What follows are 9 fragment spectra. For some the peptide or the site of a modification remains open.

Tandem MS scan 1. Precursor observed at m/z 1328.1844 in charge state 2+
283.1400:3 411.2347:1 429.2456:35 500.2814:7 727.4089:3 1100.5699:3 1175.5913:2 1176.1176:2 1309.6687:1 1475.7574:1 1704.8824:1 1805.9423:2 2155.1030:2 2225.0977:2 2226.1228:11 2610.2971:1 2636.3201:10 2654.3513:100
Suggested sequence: no confident match

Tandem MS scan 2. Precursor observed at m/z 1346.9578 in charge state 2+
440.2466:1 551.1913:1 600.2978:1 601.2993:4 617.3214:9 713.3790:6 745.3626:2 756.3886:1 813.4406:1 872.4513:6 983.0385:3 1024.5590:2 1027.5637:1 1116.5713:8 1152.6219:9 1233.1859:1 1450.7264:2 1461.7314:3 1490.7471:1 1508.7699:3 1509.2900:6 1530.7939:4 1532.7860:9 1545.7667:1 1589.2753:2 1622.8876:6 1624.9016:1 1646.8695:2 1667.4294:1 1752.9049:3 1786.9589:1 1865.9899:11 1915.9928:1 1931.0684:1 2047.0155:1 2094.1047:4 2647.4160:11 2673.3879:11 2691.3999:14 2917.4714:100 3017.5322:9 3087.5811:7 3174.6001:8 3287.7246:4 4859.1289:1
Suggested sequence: none found

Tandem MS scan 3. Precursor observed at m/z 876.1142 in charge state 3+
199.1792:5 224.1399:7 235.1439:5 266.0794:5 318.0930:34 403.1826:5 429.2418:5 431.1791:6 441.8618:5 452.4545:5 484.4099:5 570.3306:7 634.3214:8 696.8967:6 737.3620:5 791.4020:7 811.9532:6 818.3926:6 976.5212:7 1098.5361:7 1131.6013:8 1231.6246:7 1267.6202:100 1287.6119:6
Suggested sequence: SDDLVFLLAASNLPWELDHAMLR
Confidence in the match: 0.60
Also possible: nothing close
Interpreted peaks: 318.0930 -> b3, 403.1826 -> a4, 431.1791 -> b4, 634.3214 -> y10++, 791.4020 -> y13++, 818.3926 -> y14-NH3++, 1267.6202 -> y10

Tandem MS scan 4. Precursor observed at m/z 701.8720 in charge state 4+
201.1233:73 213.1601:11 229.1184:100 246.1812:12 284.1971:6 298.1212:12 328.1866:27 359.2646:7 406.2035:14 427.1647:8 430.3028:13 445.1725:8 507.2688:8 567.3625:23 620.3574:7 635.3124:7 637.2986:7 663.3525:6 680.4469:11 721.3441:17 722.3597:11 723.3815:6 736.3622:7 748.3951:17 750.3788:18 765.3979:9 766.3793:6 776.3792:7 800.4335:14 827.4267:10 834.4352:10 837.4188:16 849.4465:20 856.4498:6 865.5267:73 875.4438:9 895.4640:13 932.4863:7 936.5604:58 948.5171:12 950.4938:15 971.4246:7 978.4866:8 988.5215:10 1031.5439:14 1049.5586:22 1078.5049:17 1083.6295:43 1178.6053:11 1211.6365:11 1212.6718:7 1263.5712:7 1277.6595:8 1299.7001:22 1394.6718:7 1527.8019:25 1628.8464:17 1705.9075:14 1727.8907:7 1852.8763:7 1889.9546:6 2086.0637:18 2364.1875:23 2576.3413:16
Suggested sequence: unidentified

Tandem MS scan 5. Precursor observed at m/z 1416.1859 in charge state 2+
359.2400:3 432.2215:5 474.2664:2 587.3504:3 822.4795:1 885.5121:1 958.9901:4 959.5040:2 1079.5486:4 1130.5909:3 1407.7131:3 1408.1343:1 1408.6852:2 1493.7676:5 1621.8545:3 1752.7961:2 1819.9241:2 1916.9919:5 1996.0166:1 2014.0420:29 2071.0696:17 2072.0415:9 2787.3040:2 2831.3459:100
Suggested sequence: unidentified

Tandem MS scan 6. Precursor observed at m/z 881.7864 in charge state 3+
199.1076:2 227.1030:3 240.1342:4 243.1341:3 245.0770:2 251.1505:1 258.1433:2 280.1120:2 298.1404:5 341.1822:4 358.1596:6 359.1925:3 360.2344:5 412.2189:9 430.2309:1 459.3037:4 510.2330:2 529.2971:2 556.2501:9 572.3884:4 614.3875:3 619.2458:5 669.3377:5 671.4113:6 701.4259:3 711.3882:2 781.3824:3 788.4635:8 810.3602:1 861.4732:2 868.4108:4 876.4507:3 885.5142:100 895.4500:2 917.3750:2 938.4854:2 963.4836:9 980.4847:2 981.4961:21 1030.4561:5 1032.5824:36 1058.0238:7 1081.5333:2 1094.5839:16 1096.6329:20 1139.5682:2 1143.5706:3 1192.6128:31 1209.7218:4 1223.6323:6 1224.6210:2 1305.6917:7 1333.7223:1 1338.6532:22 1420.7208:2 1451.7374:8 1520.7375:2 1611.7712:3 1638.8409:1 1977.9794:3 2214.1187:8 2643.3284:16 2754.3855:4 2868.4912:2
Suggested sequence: KQSM(+15.99)NVAFTSLIAKNALTNTSMEK
Confidence in the match: 0.30
Also possible: nothing close
Interpreted peaks: 240.1342 -> b2-NH3, 258.1433 -> y2-H2O, 298.1404 -> y5++, 810.3602 -> y7, 861.4732 -> y16++, 1223.6323 -> b11, 1420.7208 -> y13, 2643.3284 -> precursor

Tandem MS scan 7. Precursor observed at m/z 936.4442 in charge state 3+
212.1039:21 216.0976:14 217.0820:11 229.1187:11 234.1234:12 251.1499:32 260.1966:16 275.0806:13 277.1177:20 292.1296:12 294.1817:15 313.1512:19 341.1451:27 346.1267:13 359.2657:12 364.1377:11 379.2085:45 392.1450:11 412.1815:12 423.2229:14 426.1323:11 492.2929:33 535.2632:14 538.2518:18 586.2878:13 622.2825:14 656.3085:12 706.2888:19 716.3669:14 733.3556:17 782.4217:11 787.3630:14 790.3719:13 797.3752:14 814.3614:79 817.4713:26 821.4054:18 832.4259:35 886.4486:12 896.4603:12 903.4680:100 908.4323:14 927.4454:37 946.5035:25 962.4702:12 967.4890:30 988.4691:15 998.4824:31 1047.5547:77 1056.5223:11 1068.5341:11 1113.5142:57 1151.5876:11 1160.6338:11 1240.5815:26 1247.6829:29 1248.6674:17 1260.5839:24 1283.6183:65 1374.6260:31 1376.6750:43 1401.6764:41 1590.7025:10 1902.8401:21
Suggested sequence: unknown

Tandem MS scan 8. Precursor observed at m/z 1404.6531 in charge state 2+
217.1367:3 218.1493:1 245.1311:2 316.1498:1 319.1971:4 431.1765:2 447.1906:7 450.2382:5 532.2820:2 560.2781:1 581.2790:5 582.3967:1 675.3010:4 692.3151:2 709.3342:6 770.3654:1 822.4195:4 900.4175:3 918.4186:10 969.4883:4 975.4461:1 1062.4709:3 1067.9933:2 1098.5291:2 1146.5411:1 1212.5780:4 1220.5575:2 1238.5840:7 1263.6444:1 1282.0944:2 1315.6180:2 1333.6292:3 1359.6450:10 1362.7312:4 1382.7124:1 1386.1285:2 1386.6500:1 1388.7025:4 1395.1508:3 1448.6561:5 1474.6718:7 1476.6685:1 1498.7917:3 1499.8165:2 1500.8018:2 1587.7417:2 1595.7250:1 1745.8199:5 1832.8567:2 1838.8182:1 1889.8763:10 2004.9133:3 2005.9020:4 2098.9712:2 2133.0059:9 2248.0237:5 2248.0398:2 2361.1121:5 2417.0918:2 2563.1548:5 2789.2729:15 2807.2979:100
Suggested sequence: unknown

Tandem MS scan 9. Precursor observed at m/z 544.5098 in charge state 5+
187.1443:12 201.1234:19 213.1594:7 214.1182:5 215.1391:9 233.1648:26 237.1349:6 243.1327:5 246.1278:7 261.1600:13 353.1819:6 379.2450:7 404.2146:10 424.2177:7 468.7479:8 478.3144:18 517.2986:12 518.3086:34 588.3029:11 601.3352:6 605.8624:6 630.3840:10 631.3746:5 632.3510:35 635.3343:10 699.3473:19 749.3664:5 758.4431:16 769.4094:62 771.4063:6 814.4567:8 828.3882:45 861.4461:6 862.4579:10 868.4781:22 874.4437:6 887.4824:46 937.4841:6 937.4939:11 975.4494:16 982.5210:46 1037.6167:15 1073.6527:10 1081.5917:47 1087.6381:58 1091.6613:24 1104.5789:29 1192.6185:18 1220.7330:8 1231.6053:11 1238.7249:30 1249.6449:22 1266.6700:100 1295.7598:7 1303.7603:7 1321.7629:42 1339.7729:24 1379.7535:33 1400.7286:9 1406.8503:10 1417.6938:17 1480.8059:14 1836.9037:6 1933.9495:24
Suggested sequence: no peptide assigned

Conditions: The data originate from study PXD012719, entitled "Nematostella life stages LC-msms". Derived from Nematostella vectensis. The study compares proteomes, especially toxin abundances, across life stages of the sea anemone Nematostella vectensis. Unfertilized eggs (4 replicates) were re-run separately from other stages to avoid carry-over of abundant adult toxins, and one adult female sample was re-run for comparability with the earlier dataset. Digestion: trypsin. Run on Q Exactive. Fragment peaks have been charge-reduced to 1+ wherever their charge could be determined.